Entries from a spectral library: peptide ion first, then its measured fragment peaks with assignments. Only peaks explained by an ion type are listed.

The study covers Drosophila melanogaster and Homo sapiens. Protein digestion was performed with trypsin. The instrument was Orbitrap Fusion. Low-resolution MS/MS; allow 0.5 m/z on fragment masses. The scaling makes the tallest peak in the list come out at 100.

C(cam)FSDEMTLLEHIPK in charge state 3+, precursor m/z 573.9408
120.05 Th / 100 immonium F
129.11 Th / 44 y1-H2O
132.98 Th / 17 a1
147.07 Th / 29 y1
244.11 Th / 71 y2
280.08 Th / 69 a2
357.10 Th / 30 y3
395.12 Th / 19 b3
475.87 Th / 18 y8++
493.16 Th / 31 b8++
623.17 Th / 18 y5
639.05 Th / 21 b5
682.38 Th / 16 b11++
706.96 Th / 40 y12++
736.24 Th / 33 y6
737.33 Th / 17 y6 isotope
849.30 Th / 18 y7
950.34 Th / 19 y8
Posterior probability: 0.99

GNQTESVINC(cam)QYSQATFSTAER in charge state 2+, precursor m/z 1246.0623
175.11 Th / 36 y1
283.04 Th / 17 b3-NH3
300.12 Th / 31 b3
304.12 Th / 20 y2
375.17 Th / 44 y3
376.12 Th / 10 y3 isotope
383.12 Th / 14 b4-H2O
384.15 Th / 14 b4-NH3
401.05 Th / 28 b4
476.19 Th / 44 y4
477.15 Th / 14 y4 isotope
512.15 Th / 31 b5-H2O
530.14 Th / 19 b5
563.19 Th / 100 y5
564.11 Th / 25 y5 isotope
599.21 Th / 13 b6-H2O
600.07 Th / 14 b6-NH3
698.21 Th / 29 b7-H2O
699.16 Th / 37 b7-NH3
710.26 Th / 65 y6
711.22 Th / 37 y6 isotope
716.16 Th / 23 b7
717.22 Th / 9 b7 isotope
794.25 Th / 11 y7-NH3
811.28 Th / 84 y7
812.22 Th / 37 y7 isotope
829.32 Th / 15 b8
882.32 Th / 88 y8
883.29 Th / 25 y8 isotope
1010.39 Th / 24 y9
1011.47 Th / 20 y9 isotope
1080.44 Th / 10 y10-NH3
1097.35 Th / 69 y10
1098.31 Th / 55 y10 isotope
1260.55 Th / 12 y11
Posterior probability: 0.99